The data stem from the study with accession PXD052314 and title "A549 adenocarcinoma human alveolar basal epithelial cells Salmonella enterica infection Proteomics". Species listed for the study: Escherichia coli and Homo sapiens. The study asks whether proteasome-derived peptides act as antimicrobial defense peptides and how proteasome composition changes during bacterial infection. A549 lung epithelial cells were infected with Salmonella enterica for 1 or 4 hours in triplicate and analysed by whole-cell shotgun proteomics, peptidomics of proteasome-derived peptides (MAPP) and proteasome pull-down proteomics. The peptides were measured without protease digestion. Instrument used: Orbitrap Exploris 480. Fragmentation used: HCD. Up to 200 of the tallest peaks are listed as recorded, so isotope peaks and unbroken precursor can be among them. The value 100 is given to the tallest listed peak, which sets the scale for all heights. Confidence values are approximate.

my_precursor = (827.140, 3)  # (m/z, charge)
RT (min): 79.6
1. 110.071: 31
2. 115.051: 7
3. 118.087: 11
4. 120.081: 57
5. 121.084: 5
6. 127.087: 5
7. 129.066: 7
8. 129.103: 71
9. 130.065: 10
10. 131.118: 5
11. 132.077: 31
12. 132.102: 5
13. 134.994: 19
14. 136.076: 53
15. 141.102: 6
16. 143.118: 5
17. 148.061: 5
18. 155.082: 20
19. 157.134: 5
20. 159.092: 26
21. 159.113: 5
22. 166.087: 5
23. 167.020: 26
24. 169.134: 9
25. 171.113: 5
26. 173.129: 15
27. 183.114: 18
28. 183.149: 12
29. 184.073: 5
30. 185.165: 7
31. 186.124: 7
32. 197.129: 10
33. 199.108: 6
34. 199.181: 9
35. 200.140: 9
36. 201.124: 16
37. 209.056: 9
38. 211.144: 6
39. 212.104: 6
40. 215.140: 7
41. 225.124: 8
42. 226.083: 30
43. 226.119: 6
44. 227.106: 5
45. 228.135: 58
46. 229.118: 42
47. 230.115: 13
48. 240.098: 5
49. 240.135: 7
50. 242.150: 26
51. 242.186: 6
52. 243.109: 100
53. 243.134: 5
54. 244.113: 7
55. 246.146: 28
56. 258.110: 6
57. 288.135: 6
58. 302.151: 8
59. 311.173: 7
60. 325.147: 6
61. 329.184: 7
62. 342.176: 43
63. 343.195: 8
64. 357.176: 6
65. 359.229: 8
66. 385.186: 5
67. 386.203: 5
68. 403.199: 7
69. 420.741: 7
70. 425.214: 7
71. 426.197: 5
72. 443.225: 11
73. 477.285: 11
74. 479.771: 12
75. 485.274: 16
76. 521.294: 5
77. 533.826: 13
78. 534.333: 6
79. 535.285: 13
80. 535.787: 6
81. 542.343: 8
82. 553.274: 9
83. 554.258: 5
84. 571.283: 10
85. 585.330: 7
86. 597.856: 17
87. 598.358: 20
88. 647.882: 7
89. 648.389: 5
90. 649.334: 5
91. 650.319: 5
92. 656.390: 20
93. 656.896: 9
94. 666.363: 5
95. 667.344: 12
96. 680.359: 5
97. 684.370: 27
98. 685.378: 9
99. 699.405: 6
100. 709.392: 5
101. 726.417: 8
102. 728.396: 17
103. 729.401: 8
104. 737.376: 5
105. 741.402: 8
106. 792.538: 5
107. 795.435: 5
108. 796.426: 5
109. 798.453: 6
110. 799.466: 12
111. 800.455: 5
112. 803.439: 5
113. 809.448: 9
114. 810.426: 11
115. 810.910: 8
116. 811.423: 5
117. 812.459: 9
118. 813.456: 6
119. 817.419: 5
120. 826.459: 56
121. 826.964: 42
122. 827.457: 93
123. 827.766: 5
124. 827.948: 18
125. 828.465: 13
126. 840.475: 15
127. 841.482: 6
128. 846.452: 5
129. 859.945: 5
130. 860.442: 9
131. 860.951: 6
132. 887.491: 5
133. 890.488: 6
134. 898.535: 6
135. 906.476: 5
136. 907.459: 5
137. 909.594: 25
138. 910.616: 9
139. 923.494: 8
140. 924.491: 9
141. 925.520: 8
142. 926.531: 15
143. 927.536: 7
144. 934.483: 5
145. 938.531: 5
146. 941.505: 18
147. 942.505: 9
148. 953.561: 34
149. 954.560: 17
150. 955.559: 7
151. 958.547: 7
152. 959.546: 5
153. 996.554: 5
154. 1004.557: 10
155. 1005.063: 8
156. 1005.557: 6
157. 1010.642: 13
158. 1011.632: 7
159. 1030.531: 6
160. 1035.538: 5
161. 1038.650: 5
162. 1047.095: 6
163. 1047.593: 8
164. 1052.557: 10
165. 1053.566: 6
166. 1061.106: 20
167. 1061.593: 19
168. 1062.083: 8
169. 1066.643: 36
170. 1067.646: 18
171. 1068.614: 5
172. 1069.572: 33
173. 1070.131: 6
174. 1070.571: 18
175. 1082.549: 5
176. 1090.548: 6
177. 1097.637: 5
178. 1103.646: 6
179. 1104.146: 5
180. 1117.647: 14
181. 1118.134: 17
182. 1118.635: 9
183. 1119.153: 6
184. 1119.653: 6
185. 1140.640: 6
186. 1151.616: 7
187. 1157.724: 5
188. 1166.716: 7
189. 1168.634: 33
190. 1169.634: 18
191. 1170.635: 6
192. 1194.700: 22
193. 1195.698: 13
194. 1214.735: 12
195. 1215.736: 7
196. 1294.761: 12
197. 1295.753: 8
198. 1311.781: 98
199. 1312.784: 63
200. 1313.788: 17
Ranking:
  NQVTQLKEQVPGFTPRLAILQV (0.99)
Chemical formula: C112H187N31O32; Explained intensity: 49%; From protein: C-1-tetrahydrofolate synthase, cytoplasmic (MTHFD1, P11586); Location: 22-43; Species: Homo sapiens; Neutral mass: 2478.398 Da; Order not shown by the fragments: N1-Q2, P15-A18
Assignments: y1 118.087; imm(F) 120.081; imm(F) 13C 121.084; int(PG-CO) 127.087; int(PG) 155.082; int(VP-CO) 169.134; int(TP-CO) 171.113; int(VT-CO) 173.129; int(VT-H2O) 183.114; int(VP) 197.129; int(TP) 199.108; int(VT) 201.124; int(TQ-H2O) 212.104; b2-NH3 226.083; y2-H2O 228.135; y2-NH3 229.118; int(TQ) 230.115; int(EQ-H2O) 240.098; int(QL) 242.150; int(LK) 242.186; b2 243.109; b2 13C 244.113; y2 246.146; int(EQ) 258.110; int(PGF) 302.151; int(QVT-H2O) 311.173; b3-NH3 325.147; int(QVT) 329.184; b3 342.176; int(EQV) 357.176; y3 359.229; int(KEQ) 386.203; int(PGFT) 403.199; b4-H2O 425.214; b4-NH3 426.197; b4 443.225; int(KEQV) 485.274; b9++ 535.285; b9++ 13C 535.787; b5-H2O 553.274; b5-NH3 554.258; b5 571.283; y12-NH3++ 647.882; y12-NH3++ 13C 648.389; y12++ 656.390; y12++ 13C 656.896; b6-H2O 666.363; b6-NH3 667.344; b6 684.370; b6 13C 685.378; b7-NH3 795.435; b7 812.459; b7 13C 813.456; y16++ 898.535; y8 909.594; b8-H2O 923.494; b8-NH3 924.491; b8 941.505; b8 13C 942.505; b18++ 1004.557; b18++ 13C 1005.063; b18++ 13C2 1005.557; y9 1010.642; b9-NH3 1052.557; b9-NH3 13C 1053.566; b19++ 1061.106; b9 1069.572; b9 13C 1070.571; b20++ 1117.647; y20++ 1119.153; y20++ 13C 1119.653; a10 1140.640; b10-NH3 1151.616; y10 1157.724; b10 1168.634; b10 13C 1169.634; b10 13C2 1170.635; y11 1214.735; y11 13C 1215.736; y12-NH3 1294.761; y12 1311.781; y12 13C 1312.784; y12 13C2 1313.788